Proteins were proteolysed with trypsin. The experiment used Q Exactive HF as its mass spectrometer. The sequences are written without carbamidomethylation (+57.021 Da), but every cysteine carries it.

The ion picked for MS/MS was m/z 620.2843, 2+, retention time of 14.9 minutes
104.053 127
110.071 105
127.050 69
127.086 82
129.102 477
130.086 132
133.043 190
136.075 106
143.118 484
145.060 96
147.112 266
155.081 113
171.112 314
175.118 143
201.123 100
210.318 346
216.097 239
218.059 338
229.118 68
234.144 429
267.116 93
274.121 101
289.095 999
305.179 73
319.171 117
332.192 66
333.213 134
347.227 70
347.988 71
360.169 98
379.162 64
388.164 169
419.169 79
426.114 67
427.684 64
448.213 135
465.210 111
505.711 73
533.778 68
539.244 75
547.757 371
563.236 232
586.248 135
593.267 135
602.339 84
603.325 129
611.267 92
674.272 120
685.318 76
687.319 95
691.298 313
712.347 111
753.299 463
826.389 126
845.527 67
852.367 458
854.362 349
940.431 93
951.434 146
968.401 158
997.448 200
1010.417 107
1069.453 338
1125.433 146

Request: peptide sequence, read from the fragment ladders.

For precursor m/z 620.2843 and charge 2+: neutral mass 1238.554 Da.

y-ion ladder, read starting at the C-terminus, from H2O plus a proton (19.018):
y1 175.118: +156.100 = R
y3 319.171: +144.053 = a gap, perhaps G + S
y4 448.213: +129.042 = E
y5 563.236: +115.023 = D
y6 691.298: +128.062 = Q
y7 854.362: +163.064 = Y
y8 968.401: +114.039 = N
y9 1069.453: +101.052 = T
From the last y ion to the intact peptide (MH+): 170.11 = a gap, perhaps A + V, or G + L/I

What the steps support is <170.11>TNYQDE<144.053>R; they leave the rest open.

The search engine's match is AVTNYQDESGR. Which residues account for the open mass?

170.11: AV, 170.106 by calculation
144.053: SG, 144.053 by calculation
The whole peptide comes to 1238.553 Da, against 1238.554 measured.

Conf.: almost certain, 99%
Fragment assignments:
136.075 → Imm-Y
143.118 → a2+
171.112 → b2+
175.118 → y1+
319.171 → y3+
379.162 → TNY internal
419.169 → y7-NH3++
427.684 → y7++
448.213 → y4+
563.236 → y5+
674.272 → y6-NH3+
691.298 → y6+
854.362 → y7+
968.401 → y8+
1069.453 → y9+